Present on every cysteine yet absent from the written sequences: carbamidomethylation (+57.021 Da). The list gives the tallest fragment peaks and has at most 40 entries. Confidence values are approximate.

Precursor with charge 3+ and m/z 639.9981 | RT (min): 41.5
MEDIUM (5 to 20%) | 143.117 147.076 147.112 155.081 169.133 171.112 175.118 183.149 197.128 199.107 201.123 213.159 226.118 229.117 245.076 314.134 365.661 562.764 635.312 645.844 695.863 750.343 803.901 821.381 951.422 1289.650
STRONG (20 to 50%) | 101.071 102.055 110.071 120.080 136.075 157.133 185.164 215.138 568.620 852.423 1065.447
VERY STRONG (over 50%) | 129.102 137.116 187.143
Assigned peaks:
147.112,y1
197.128,y3(2+)
695.863,y12(2+)
803.901,y14(2+)
852.423,y15(2+)
568.620,y15(3+)
215.138,b2
129.102,y1-H2O
187.143,a2
314.134,internal PTD
102.055,E immonium
120.080,F immonium
Plausible peptides: {"TIPTDTPLKEENEGFVK": "high, 90%"}
Modifications: none
Elemental formula: C85H136N20O30
Calculated monoisotopic mass: 1916.9731 Da
Error: -0.3 ppm
Backbone bonds with an ion: 5 of 16
Source protein: C-Jun-amino-terminal kinase-interacting protein 4 (SPAG9, O60271)
Organism: Homo sapiens
Neutral mass: 1916.972 Da
Probable second peptide in the scan: VLDEADEMLSR/2 at m/z 639.30, with y1 175.118, b2 213.159, y5 635.312, y6 750.343, y7 821.381, y9 1065.447

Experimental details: The origin of the sample is Homo sapiens. Sample details: material: cell lysate; method: SILAC, Q Exactive; silac pair: MCF-10A vs MCF-7. The experiment used HCD for fragmentation.